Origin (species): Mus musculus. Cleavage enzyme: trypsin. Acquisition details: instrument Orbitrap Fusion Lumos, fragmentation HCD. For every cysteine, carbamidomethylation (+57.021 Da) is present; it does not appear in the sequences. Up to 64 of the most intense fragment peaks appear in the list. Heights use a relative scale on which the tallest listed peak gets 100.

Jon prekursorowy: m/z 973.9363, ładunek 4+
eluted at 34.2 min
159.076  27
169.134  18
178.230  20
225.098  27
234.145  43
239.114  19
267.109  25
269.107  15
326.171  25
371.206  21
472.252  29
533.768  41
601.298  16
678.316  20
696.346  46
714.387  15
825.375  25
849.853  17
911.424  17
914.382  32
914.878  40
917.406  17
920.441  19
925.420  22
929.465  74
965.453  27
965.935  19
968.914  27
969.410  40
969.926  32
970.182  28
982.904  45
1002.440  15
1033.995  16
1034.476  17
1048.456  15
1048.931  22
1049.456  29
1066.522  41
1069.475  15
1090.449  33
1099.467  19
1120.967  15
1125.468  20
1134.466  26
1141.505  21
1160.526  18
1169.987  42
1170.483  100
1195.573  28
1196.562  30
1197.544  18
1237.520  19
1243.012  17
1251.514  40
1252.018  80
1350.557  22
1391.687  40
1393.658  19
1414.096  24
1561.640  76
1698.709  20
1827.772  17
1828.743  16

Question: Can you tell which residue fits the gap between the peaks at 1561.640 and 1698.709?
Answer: The interval measures 137.069 and matches histidine (H), residue mass 137.059.

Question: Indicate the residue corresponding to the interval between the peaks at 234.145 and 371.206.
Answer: Measured gap 137.061 versus residue mass 137.059: a match to histidine (H).

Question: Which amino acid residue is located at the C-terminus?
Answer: K, that is, lysine.

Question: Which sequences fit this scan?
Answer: SAEETGDARPETAMDHEHMTAAYPVEHSQLETHSK (very strong, 99%)

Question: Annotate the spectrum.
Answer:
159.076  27 b2
169.134  18 ?
178.230  20 ?
225.098  27 int. HS
234.145  43 y2
239.114  19 int. TH
267.109  25 int. HE
269.107  15 int. HM
326.171  25 int. PVE
371.206  21 y3
472.252  29 y4
533.768  41 y9^2
601.298  16 y5
678.316  20 int. PVEHSQ
696.346  46 y12^2
714.387  15 y6
825.375  25 ?
849.853  17 b16^2
911.424  17 ?
914.382  32 b17^2
914.878  40 b17^2 M+1
917.406  17 b9
920.441  19 ?
925.420  22 ?
929.465  74 y8
965.453  27 ?
965.935  19 ?
968.914  27 ?
969.410  40 ?
969.926  32 ?
970.182  28 ?
982.904  45 b18^2
1002.440  15 ?
1033.995  16 ?
1034.476  17 ?
1048.456  15 ?
1048.931  22 ?
1049.456  29 ?
1066.522  41 y9
1069.475  15 ?
1090.449  33 b20-17^2
1099.467  19 ?
1120.967  15 ?
1125.468  20 b11-18
1134.466  26 b21^2
1141.505  21 ?
1160.526  18 ?
1169.987  42 b22^2
1170.483  100 b22^2 M+1
1195.573  28 y10
1196.562  30 ?
1197.544  18 ?
1237.520  19 ?
1243.012  17 b23-17^2
1251.514  40 b23^2
1252.018  80 b23^2 M+1
1350.557  22 ?
1391.687  40 y12
1393.658  19 ?
1414.096  24 b26^2
1561.640  76 b15
1698.709  20 b16
1827.772  17 b17
1828.743  16 ?

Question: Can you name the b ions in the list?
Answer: b2, b9, b15, b16, b17, b18, b21, b22, b23 and b26.